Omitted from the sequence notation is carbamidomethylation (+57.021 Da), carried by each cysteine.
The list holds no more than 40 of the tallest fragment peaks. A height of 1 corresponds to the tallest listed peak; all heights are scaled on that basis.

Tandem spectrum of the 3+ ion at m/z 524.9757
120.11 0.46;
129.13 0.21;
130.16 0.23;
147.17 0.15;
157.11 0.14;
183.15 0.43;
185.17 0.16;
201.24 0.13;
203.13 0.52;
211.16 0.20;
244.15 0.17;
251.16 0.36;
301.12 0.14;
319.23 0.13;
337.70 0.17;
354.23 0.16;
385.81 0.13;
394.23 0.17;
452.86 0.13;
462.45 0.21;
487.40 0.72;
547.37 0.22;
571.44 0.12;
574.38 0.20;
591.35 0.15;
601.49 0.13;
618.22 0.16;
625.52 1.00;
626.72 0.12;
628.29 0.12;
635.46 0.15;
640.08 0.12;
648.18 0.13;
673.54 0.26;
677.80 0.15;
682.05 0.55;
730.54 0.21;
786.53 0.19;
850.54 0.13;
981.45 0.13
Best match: LPIGVGIHLVSDQPK
How sure: 99%
Formula: C72H121N19O20 | Monoisotopic mass: 1571.9035 Da | Precursor error: +1.1 ppm | Bonds covered: 11 of 14 | Observed mass: 1571.905 Da | Order not shown by the fragments: G4-V5, G6-H8
Interpreted peaks:
147.17  y1
244.15  y2
487.40  y4
574.38  y5
673.54  y6
786.53  y7
547.37  y10^2+
625.52  y12^2+
682.05  y13^2+
730.54  y14^2+
211.16  b2
601.49  b12^2+
129.13  y1-H2O
130.16  y1-NH3
354.23  y3-H2O
183.15  a2
462.45  y8^2+ or b5-H2O

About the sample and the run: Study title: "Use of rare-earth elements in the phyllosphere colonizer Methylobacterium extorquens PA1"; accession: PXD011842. Origin (species): Methylorubrum extorquens PA1. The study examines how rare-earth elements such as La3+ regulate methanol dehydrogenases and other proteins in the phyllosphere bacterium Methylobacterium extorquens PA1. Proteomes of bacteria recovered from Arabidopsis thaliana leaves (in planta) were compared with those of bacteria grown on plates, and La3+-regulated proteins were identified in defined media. Sample conditions: strain: PA1; material: bacterial cells. Peptides were generated by digestion with trypsin. Note that the data were acquired on Orbitrap Fusion with HCD fragmentation. Fragment masses are of low resolution, good to about 0.5 m/z.